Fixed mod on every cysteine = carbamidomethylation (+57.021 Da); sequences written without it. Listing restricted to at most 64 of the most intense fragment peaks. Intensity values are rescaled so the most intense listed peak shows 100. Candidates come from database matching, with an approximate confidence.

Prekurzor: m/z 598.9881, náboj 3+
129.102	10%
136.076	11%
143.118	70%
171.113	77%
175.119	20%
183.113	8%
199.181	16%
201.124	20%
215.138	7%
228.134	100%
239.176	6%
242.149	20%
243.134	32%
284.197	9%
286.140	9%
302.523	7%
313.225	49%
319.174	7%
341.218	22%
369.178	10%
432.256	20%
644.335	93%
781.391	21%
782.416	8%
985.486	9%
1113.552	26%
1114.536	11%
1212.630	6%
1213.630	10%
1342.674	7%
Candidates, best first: {"VAGLIEVGAGFHPDLSGR": "very strong, 99%"}
Modified residues: none
Calculated mass: 1793.9424 Da
Precursor mass error: +0.0 ppm
Explained intensity: 87%
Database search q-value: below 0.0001
Observed mass: 1793.942 Da
Stretches of unproven order: V1-A2, I5-V7, G8-A9, G10-F11, P13-D14
Identified fragments:
129.102	10% none
136.076	11% none
143.118	70% a2
171.113	77% b2
175.119	20% y1
183.113	8% int LS-H2O
199.181	16% none
201.124	20% int LS
215.138	7% int IE-CO
228.134	100% b3
239.176	6% none
242.149	20% int AGL
243.134	32% int IE
284.197	9% int GLI
286.140	9% int EVG
302.523	7% none
313.225	49% a4
319.174	7% y3
341.218	22% b4
369.178	10% none
432.256	20% y4
644.335	93% y6
781.391	21% y7
782.416	8% b16^2+
985.486	9% y9
1113.552	26% y11
1114.536	11% none
1212.630	6% none
1213.630	10% none
1342.674	7% none

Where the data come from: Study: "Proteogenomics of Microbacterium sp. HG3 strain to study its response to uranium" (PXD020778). Organism(s): Microbacterium sp. Sample details: strain: HG3. Proteins were proteolysed with trypsin. Run on Q Exactive HF.